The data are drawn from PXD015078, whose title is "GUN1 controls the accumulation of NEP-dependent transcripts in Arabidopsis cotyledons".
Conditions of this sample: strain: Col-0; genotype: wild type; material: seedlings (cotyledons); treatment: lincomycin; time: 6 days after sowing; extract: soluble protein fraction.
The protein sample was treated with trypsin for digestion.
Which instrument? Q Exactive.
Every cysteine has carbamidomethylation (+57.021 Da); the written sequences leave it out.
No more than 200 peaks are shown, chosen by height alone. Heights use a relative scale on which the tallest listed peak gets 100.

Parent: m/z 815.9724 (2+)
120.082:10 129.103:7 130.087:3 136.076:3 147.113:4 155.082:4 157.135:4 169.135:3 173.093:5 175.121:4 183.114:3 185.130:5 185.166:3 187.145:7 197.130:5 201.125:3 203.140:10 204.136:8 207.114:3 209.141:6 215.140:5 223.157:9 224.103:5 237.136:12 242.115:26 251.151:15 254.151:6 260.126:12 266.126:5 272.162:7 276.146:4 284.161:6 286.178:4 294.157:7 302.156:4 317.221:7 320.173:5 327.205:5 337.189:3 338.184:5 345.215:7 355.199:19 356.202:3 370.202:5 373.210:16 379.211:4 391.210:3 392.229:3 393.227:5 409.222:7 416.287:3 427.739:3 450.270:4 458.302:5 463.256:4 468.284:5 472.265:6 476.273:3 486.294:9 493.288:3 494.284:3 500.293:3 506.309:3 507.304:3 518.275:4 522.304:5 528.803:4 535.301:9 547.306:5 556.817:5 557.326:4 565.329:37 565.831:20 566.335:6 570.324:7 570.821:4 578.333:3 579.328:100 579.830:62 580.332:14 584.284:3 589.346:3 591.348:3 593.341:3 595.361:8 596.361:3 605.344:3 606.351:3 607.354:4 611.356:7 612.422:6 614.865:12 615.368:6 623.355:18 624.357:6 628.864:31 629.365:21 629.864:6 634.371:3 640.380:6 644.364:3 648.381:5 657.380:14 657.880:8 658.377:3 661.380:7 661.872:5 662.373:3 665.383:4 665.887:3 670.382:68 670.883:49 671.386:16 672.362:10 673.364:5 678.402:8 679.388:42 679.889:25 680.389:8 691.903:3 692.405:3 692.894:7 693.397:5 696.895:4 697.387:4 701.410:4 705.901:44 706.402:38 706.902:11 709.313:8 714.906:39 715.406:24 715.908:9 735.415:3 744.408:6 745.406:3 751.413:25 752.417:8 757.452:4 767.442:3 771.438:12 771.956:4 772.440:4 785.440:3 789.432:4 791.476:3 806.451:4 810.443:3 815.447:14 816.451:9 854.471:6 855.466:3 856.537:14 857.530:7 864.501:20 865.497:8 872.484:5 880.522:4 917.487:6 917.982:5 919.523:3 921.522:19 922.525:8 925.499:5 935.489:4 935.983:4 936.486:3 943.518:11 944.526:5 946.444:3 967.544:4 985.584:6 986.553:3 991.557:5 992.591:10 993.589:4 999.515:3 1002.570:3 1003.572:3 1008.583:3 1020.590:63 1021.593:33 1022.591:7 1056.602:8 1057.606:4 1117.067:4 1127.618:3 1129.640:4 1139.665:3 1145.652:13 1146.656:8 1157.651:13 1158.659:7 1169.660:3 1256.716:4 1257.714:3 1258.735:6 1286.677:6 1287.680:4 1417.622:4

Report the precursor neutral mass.
1629.930 Da, the result of (m/z minus 1.00728) times 2.

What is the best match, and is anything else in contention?
1) ASTLLHQIGVHVTAIA: 99%

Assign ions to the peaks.
155.082 is int. TA-H2O; 173.093 is int. TA; 183.114 is int. VT-H2O; 185.130 is y2-H2O; 187.145 is int. TL-CO; 197.130 is int. TL-H2O; 201.125 is int. VT; 203.140 is y2; 209.141 is int. VH-CO; 215.140 is int. TL; 223.157 is int. LH-CO; 237.136 is int. VH; 242.115 is b3-H2O; 251.151 is int. LH; 254.151 is int. VTA-H2O; 260.126 is b3; 266.126 is int. HQ; 272.162 is int. VTA; 286.178 is int. TAI; 294.157 is int. GVH; 320.173 is int. HVT-H2O; 338.184 is int. HVT; 345.215 is a4; 355.199 is b4-H2O; 356.202 is b4-H2O isotope; 373.210 is b4; 379.211 is int. LHQ; 393.227 is int. GVHV; 409.222 is int. HVTA; 458.302 is a5; 468.284 is b5-H2O; 486.294 is b5; 570.324 is b11-H2O++; 570.821 is b11-H2O++ isotope; 579.328 is b11++; 579.830 is b11++ isotope; 580.332 is b11++ 2nd isotope; 593.341 is y6-H2O; 595.361 is a6; 596.361 is a6 isotope; 605.344 is b6-H2O; 611.356 is y6; 623.355 is b6; 624.357 is b6 isotope; 628.864 is b12++; 629.365 is b12++ isotope; 629.864 is b12++ 2nd isotope; 670.382 is b13-H2O++; 670.883 is b13-H2O++ isotope; 671.386 is b13-H2O++ 2nd isotope; 679.388 is b13++; 679.889 is b13++ isotope; 680.389 is b13++ 2nd isotope; 705.901 is b14-H2O++; 706.402 is b14-H2O++ isotope; 706.902 is b14-H2O++ 2nd isotope; 714.906 is b14++; 715.406 is b14++ isotope; 715.908 is b14++ 2nd isotope; 751.413 is b7; 752.417 is b7 isotope; 767.442 is y8; 864.501 is b8; 865.497 is b8 isotope; 880.522 is y9; 921.522 is b9; 922.525 is b9 isotope; 991.557 is y10-NH3; 992.591 is a10; 993.589 is a10 isotope; 1002.570 is b10-H2O; 1003.572 is b10-H2O isotope; 1008.583 is y10; 1020.590 is b10; 1021.593 is b10 isotope; 1022.591 is b10 2nd isotope; 1145.652 is y11; 1146.656 is y11 isotope; 1157.651 is b11; 1158.659 is b11 isotope; 1256.716 is b12; 1257.714 is b12 isotope; 1258.735 is y12